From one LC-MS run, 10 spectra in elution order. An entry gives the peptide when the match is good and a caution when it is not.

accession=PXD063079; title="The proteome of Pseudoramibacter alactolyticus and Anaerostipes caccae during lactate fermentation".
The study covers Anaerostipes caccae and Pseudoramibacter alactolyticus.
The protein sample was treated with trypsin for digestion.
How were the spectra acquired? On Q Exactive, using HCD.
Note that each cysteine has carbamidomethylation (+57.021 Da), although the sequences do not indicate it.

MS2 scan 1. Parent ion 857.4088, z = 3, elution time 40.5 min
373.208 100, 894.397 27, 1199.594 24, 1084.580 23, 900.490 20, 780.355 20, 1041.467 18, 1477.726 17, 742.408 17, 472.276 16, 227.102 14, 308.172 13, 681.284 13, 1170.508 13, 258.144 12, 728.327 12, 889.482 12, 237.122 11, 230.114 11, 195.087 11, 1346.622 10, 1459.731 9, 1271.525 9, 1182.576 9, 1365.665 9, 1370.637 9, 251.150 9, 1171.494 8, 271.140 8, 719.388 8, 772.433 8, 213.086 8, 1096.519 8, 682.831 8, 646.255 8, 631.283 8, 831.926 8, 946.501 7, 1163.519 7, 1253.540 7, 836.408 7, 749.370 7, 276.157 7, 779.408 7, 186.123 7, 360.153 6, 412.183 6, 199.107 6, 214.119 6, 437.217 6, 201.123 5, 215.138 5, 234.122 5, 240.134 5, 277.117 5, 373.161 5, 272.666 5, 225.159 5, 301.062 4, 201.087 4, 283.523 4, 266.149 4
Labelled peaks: 276.157 is y2 +EK | 373.208 is y3 +P | 472.276 is y4 +V | 742.408 is y7 +GNV | 1084.580 is y11 | 1199.594 is y12 +N(deam) | 195.087 is b2 +GH | 308.172 is b3 +L | 437.217 is b4 +E | 681.284 is b6 +ED | 780.355 is b7 +V | 894.397 is b8 +N | 1041.467 is b9 +F | 1170.508 is b10 +E | 1370.637 is b12 +TV | 258.144 is y2-H2O | 1182.576 is y12-NH3 | 1253.540 is b11-H2O | 186.123 is int. VN-CO | 199.107 is int. PE-CO | 201.123 is int. TV | 214.119 is int. VN | 227.102 is int. PE | 251.150 is int. HL | 271.140 is int. GNV | 277.117 is int. FE
Top candidate: GHLEEDVNFETVN(deam)GDGIGNVVPEK picked at isotope +1
Probability correct: 0.90
Calculated monoisotopic mass: 2568.1980 Da

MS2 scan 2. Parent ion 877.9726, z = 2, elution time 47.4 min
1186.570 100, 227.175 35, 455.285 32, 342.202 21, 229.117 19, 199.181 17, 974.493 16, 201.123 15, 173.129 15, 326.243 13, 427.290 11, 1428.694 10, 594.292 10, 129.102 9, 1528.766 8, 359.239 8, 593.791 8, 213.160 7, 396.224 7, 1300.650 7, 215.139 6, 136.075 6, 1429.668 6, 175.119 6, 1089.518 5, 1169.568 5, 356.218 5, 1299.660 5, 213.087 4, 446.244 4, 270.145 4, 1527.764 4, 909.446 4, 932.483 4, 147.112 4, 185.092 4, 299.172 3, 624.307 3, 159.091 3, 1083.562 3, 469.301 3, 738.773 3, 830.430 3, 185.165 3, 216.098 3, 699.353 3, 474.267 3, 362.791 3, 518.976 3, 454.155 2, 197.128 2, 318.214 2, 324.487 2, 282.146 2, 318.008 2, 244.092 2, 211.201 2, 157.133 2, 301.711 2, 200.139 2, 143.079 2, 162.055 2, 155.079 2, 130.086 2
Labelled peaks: 175.119 is y1 +R | 359.239 is y3 +IA | 474.267 is y4 +D | 830.430 is y7 +NIE | 974.493 is y9 +GS | 1089.518 is y10 +D | 1186.570 is y11 +P | 593.791 is y11^2 | 1299.660 is y12 +I | 1428.694 is y13 +E | 1527.764 is y14 +V | 227.175 is b2 +II | 326.243 is b3 +V | 455.285 is b4 +E | 199.181 is a2 | 427.290 is a4 | 185.092 is int. PD-CO | 185.165 is int. IV-CO | 201.123 is int. VE-CO | 213.087 is int. PD | 213.160 is int. IV | 229.117 is int. VE | 342.202 is int. IVE | 594.292 is y11^2 iso1 | 1528.766 is y14 iso1
Top candidate: IIVEIPDGSNIEDIAR picked at isotope +1
Probability correct: 0.99
Calculated monoisotopic mass: 1752.9258 Da

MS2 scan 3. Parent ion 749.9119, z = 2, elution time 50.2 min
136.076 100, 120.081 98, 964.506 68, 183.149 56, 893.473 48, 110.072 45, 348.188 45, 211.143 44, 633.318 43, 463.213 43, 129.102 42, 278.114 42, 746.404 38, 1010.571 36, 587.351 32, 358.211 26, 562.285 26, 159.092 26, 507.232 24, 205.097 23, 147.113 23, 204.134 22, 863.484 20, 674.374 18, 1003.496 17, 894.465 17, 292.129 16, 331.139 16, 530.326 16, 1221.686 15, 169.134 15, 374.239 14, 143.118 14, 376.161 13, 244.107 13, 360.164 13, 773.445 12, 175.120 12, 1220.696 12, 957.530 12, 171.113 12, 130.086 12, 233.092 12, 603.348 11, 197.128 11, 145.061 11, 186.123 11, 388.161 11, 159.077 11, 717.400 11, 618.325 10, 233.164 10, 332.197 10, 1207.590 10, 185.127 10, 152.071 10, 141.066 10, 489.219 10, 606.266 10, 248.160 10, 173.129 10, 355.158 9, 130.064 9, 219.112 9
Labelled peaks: 147.113 is y1 +K | 204.134 is y2 +G | 374.239 is y4 +GL | 530.326 is y6 +GV | 587.351 is y7 +G | 863.484 is y9 +IY | 1010.571 is y10 +F | 1220.696 is y12 +PL | 278.114 is b2 +YN | 129.102 is y1-H2O | 130.086 is y1-NH3 | 186.123 is y2-H2O | 358.211 is int. PLF | 120.081 is imm(F) | 136.076 is imm(Y)
Top candidate: YNPLFIYGGVGLGK picked at isotope +1
Probability correct: 0.99
Calculated monoisotopic mass: 1496.8028 Da

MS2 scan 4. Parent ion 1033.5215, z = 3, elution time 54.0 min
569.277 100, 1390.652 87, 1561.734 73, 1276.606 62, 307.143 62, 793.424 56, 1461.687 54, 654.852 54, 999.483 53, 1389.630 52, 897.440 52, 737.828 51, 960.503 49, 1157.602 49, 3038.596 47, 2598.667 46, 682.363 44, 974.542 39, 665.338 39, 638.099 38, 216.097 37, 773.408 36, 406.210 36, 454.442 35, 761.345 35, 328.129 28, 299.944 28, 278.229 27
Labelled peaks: 307.143 is y2 +CK | 406.210 is y3 +V | 569.277 is y4 +Y | 682.363 is y5 +I | 999.483 is y8 +TSE | 1389.630 is y11 +NEF | 1561.734 is y13 +TA | 216.097 is b2 +NT | 665.338 is b7 | 793.424 is b8 +K | 654.852 is b13^2
Top candidate: NTAGLHAKPASLFVQTANEFTSEIYVCK picked at isotope +2
Probability correct: 0.85
Calculated monoisotopic mass: 3095.5386 Da

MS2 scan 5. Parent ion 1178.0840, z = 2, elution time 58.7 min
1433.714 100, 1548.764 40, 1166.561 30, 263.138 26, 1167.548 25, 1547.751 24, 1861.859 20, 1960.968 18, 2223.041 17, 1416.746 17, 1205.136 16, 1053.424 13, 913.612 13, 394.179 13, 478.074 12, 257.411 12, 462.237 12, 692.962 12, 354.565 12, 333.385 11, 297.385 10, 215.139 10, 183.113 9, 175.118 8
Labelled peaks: 175.118 is y1 +R | 1166.561 is y9 | 1433.714 is y12 +PAV | 1547.751 is y13 +N | 1960.968 is y17 | 263.138 is b2 +YV | 394.179 is b3 +M | 1548.764 is y13 iso1
Top candidate: YVMVNSLNPAVTQATQWFER picked at isotope +1
Probability correct: 0.85
Calculated monoisotopic mass: 2353.1525 Da

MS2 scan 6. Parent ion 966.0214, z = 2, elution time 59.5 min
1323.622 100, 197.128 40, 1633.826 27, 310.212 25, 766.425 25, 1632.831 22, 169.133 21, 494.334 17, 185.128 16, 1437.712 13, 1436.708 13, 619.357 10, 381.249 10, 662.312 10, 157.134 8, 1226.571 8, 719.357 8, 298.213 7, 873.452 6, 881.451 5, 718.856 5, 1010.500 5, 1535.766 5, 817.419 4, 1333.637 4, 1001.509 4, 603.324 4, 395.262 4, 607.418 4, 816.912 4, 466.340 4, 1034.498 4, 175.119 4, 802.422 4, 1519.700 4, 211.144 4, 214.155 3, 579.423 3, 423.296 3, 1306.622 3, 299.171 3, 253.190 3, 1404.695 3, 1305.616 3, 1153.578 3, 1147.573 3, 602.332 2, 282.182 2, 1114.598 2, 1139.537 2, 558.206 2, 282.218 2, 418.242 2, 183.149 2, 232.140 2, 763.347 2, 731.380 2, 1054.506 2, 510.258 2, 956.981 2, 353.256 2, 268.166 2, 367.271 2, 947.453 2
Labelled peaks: 175.119 is y1 +R | 619.357 is y5 | 766.425 is y6 +F | 881.451 is y7 +D | 1010.500 is y8 +E | 1139.537 is y9 +E | 1226.571 is y10 +S | 1323.622 is y11 +P | 662.312 is y11^2 | 1436.708 is y12 +L | 718.856 is y12^2 | 1535.766 is y13 +V | 1632.831 is y14 +P | 816.912 is y14^2 | 873.452 is y15^2 +L | 185.128 is b2 +AL | 298.213 is b3 +L | 395.262 is b4 +P | 494.334 is b5 +V | 607.418 is b6 +L | 602.332 is y5-NH3 | 1305.616 is y11-H2O | 157.134 is a2 | 367.271 is a4 | 466.340 is a5 | 579.423 is a6 | 169.133 is int. PV-CO | 183.149 is int. LP-CO | 197.128 is int. PV | 211.144 is int. LP | 310.212 is int. LPV | 423.296 is int. LLPV | 558.206 is int. PSEED | 719.357 is y12^2 iso1 | 817.419 is y14^2 iso1 | 1306.622 is y11-H2O iso1 | 1437.712 is y12 iso1 | 1633.826 is y14 iso1
Top candidate: ALLPVLPSEEDFPYAIR picked at isotope +1
Probability correct: 0.99
Calculated monoisotopic mass: 1929.0248 Da

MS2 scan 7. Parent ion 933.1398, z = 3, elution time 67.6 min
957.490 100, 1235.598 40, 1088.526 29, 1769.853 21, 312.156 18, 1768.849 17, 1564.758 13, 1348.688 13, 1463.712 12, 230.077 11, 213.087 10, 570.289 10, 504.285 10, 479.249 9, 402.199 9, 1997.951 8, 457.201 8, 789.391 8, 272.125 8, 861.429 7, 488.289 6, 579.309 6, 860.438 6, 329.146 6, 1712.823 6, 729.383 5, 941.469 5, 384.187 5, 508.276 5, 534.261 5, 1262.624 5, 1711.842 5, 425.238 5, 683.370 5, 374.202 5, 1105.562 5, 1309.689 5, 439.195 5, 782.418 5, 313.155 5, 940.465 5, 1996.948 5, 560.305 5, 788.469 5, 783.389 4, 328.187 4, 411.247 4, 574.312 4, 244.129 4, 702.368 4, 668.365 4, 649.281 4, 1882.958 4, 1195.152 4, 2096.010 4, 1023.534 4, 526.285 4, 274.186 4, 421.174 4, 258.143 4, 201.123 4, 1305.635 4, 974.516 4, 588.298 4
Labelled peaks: 274.186 is y2 +VR | 411.247 is y3 +H | 574.312 is y4 +Y | 702.368 is y5 +Q | 789.391 is y6 +S | 860.438 is y7 +A | 957.490 is y8 +P | 479.249 is y8^2 | 1088.526 is y9 +M | 1235.598 is y10 +F | 1348.688 is y11 +I | 1463.712 is y12 +D | 1564.758 is y13 +T | 1711.842 is y14 +F | 1768.849 is y15 +G | 941.469 is y16^2 +I | 1996.948 is y17 +D | 2096.010 is y18 +V | 588.298 is b7 | 940.465 is y8-NH3 | 313.155 is b4-H2O | 457.201 is b6-H2O | 570.289 is b7-H2O | 683.370 is b8-H2O | 560.305 is a7 | 244.129 is int. VSG | 258.143 is int. SGL | 328.187 is int. IVD | 384.187 is int. PASQ | 421.174 is int. GFTD | 1769.853 is y15 iso1 | 1997.951 is y17 iso1
Top candidate: SVSGSGLIVDIGFTDIFMPASQYHVR picked at isotope +1
Probability correct: 0.99
Calculated monoisotopic mass: 2795.3953 Da

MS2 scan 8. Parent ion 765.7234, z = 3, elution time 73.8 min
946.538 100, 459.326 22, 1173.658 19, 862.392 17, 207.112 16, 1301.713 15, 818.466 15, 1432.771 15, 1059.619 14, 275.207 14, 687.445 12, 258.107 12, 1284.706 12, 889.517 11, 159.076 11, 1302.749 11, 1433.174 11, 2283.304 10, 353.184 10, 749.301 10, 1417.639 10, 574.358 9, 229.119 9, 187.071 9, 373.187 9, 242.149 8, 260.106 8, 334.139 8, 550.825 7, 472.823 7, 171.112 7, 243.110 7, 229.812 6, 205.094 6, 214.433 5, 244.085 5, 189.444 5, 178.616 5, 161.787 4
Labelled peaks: 275.207 is y2 +KK | 459.326 is y4 +AL | 574.358 is y5 +D | 687.445 is y6 +L | 818.466 is y7 +M | 889.517 is y8 +A | 946.538 is y9 +G | 1059.619 is y10 +I | 1173.658 is y11 +N | 1301.713 is y12 +Q | 1432.771 is y13 +M | 159.076 is b2 +AS | 749.301 is b7 | 862.392 is b8 +L | 1284.706 is y12-NH3 | 171.112 is int. IG | 187.071 is int. GE | 205.094 is int. FG | 229.119 is int. LD | 242.149 is int. QL | 243.110 is int. QN | 258.107 is int. EQ | 260.106 is int. MQ | 334.139 is int. FGE | 373.187 is int. QLM
Top candidate: ASFGEEQLMQNIGAMLDALKK picked at isotope +1
Probability correct: 0.99
Calculated monoisotopic mass: 2293.1446 Da

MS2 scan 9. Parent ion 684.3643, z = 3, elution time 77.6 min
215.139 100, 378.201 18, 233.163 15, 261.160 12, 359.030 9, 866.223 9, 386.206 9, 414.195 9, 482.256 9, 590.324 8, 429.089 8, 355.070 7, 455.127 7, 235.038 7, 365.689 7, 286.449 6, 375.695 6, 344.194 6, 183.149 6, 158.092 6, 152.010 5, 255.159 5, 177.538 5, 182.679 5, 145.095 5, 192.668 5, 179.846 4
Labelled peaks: 215.139 is y2 +PV | 378.201 is y3 +Y | 261.160 is b2 +FL | 590.324 is b5 +TEV | 344.194 is b3-H2O | 233.163 is a2 | 414.195 is int. DANL
Top candidate: FLTEVLENLSDANLIYPV picked at isotope +1
Probability correct: 0.60

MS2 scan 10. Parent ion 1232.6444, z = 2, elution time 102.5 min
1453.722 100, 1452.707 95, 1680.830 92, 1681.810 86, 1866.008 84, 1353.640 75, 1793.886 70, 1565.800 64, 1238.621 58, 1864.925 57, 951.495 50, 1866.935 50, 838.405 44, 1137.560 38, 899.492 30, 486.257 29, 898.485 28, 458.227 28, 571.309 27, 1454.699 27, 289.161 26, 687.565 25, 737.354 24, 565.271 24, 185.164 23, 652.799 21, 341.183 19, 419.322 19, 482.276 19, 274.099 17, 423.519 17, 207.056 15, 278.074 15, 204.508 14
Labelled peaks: 289.161 is y3 +GGR | 565.271 is y5 +FE | 737.354 is y7 +TA | 838.405 is y8 +T | 951.495 is y9 +L | 1137.560 is y10 +W | 1238.621 is y11 +T | 1353.640 is y12 +D | 1452.707 is y13 +V | 1565.800 is y14 +I | 1680.830 is y15 +D | 1793.886 is y16 +L | 1864.925 is y17 +A | 486.257 is b5 | 898.485 is b9 | 185.164 is a2 | 899.492 is b9 iso1 | 1453.722 is y13 iso1
Top candidate: IVGDTLALDIVDTWLTTAFEGGR picked at isotope +1
Probability correct: 0.99
Calculated monoisotopic mass: 2462.2693 Da